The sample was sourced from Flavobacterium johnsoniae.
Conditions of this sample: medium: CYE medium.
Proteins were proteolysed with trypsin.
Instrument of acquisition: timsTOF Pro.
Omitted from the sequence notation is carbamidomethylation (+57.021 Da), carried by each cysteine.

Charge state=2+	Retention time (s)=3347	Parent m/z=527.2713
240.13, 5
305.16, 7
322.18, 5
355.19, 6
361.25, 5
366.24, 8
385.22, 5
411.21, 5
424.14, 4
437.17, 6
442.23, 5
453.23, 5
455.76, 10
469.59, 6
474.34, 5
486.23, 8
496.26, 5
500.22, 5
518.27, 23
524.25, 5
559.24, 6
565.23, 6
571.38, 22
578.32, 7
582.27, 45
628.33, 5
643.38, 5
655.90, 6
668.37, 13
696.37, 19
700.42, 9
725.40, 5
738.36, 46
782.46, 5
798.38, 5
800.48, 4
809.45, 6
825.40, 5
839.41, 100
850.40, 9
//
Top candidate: TITGVEMFR, probability 0.99
Matched intensity: 54%
Backbone bonds with an ion: 5 of 8
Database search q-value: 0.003
Measured neutral mass: 1052.528 Da
Peptide ends: one end was not made by the enzyme
Order not shown by the fragments: T1-I2, G4-V5, F8-R9
Marked peaks: [(839.41, "y7"), (738.36, "y6"), (582.27, "y4"), (518.27, "precursor-H2O 2+"), (305.16, "y2-NH3"), (355.19, "b4-H2O"), (565.23, "y4-NH3"), (411.21, "y7-H2O 2+"), (453.23, "y3"), (322.18, "y2")]